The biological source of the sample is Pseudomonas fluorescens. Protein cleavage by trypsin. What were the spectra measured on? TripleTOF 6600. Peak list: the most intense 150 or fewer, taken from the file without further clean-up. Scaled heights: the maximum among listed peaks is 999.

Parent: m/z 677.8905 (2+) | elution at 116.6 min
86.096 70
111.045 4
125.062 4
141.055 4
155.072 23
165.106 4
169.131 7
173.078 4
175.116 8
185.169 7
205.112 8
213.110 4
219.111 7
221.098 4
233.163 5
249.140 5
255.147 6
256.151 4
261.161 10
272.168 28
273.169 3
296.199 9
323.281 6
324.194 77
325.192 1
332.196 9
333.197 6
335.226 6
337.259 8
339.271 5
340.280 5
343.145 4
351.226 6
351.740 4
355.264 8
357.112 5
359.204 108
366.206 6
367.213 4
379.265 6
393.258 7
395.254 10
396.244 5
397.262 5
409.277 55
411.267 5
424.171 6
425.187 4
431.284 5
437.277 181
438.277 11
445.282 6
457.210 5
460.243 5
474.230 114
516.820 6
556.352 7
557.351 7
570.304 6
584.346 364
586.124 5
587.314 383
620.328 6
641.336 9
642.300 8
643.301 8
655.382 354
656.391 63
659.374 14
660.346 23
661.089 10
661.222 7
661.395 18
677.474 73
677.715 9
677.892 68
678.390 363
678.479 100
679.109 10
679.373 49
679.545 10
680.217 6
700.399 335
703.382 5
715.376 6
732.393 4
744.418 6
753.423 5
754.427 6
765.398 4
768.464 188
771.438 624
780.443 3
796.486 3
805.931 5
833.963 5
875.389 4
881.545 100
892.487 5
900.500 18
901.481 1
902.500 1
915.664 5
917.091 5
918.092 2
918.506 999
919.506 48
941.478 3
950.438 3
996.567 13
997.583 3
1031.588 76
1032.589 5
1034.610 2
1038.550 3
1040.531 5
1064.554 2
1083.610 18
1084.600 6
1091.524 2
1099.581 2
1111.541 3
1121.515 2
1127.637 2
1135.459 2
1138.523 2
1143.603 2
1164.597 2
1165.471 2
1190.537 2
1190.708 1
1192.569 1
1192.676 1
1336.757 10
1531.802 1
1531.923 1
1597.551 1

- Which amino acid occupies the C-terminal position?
  The residue is arginine (R).

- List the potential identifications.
  (pyro)-QLVIFALLDSPR
Assignment confidence: very strong
Next best: -

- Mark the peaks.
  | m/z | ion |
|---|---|
| 175.116 | y1 |
| 272.168 | y2 |
| 359.204 | y3 |
| 474.230 | y4 |
| 587.314 | y5 |
| 700.399 | y6 |
| 771.438 | y7 |
| 918.506 | y8 |
| 1031.588 | y9 |
| 324.194 | b3 |
| 437.277 | b4 |
| 584.346 | b5 |
| 655.382 | b6 |
| 768.464 | b7 |
| 881.545 | b8 |
| 996.567 | b9 |
| 1083.610 | b10 |
| 255.147 | y2-NH3 |
| 457.210 | y4-NH3 |
| 753.423 | y7-H2O |
| 900.500 | y8-H2O |
| 901.481 | y8-NH3 |
| 296.199 | a3 |
| 556.352 | a5 |
| 677.892 | p^2 |
| 219.111 | FA internal |
| 233.163 | IF-CO internal |
| 261.161 | IF internal |
| 332.196 | IFA internal |
| 445.282 | IFAL internal |
| 86.096 | imm. L/I |
| 273.169 | y2 iso1 |
| 438.277 | b4 iso1 |
| 656.391 | b6 iso1 |
| 919.506 | y8 iso1 |
| 1032.589 | y9 iso1 |

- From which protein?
  Glucans biosynthesis protein G (opgG, A0A0F4VFY4), residues 217 to 228; the same sequence is also encoded elsewhere (other genes: 2).